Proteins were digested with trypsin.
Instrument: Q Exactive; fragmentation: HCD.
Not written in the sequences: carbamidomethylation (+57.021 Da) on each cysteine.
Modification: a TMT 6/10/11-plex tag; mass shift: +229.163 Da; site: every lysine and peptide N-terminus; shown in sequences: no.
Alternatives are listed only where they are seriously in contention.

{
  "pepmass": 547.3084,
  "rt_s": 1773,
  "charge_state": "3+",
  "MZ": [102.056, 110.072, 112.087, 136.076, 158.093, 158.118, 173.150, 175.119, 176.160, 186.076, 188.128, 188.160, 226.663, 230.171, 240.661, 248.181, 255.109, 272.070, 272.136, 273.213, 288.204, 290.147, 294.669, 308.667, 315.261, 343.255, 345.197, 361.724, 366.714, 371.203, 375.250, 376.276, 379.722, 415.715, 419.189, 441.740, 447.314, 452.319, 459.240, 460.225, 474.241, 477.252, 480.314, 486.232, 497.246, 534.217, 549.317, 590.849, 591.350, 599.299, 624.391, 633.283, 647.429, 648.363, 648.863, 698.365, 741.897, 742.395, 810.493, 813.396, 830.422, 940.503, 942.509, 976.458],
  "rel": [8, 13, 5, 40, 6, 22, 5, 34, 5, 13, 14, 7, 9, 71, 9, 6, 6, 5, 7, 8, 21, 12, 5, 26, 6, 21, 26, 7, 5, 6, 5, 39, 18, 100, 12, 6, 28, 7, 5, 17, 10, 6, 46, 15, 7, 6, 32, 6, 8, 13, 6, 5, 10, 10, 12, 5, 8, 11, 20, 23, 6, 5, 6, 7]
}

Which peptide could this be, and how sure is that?
DDRVDYVTAK, almost certain, 99%

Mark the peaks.
imm(R-NH3): 112.087
imm(Y): 136.076
cleaved tag: 230.171
internal DR: 272.136
b_3 2+: 308.667
b_1: 345.197
internal DRV: 371.203
y_1: 376.276
b_5 2+: 415.715
y_2: 447.314
b_2: 460.225
internal DRVD: 486.232
b_6 2+: 497.246
y_8 2+: 590.849
y_8 2+ 13C: 591.350
b_3-NH3: 599.299
y_4: 647.429
y_9 2+: 648.363
y_9 2+ 13C: 648.863
b_4-NH3: 698.365
y_5: 810.493
b_5-NH3: 813.396
b_5: 830.422
b_6-NH3: 976.458

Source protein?
Nebulin (Neb, A0A571BF58), residues 4884 to 4893.